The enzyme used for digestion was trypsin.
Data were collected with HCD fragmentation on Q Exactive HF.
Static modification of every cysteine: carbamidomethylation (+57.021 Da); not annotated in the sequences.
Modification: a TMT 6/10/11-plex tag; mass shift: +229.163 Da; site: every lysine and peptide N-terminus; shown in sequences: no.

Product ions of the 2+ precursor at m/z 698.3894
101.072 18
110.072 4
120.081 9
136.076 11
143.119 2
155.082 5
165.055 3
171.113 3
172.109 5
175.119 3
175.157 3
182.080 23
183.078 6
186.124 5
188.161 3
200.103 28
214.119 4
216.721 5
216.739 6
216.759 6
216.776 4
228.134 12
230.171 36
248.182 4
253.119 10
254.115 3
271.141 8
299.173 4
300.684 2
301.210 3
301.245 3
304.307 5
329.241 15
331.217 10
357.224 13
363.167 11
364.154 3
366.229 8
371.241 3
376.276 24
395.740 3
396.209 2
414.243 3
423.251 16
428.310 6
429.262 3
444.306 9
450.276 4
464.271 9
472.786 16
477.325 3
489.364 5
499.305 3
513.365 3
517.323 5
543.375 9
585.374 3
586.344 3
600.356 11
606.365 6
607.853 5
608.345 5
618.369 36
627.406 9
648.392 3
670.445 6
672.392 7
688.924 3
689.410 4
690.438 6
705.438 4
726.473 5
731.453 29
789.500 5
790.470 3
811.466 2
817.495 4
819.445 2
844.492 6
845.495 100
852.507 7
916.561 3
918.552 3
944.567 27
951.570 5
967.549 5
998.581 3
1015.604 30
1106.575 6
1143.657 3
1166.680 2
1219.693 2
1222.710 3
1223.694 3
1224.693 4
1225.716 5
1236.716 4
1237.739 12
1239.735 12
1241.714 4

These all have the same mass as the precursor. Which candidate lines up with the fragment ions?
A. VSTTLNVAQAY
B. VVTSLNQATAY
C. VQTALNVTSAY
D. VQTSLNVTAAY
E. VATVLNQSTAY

VSTTLNVAQAY (A). Matches (b and y ions) = 10 for A, 5 for B, 4 for C, 4 for D and 4 for E.

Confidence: firm
Identified fragments: 101.072 = imm. Q | 136.076 = imm. Y | 182.080 = y1 | 230.171 = cleaved tag | 253.119 = y2 | 271.141 = internal-AQA | 299.173 = internal-VAQ | 301.245 = a1 | 329.241 = b1 | 363.167 = y3-H2O | 364.154 = y3-NH3 | 499.305 = b3-H2O | 517.323 = b3 | 600.356 = b4-H2O | 618.369 = b4 | 731.453 = b5 | 845.495 = b6 | 944.567 = b7 | 998.581 = b8-NH3 | 1015.604 = b8 | 1143.657 = b9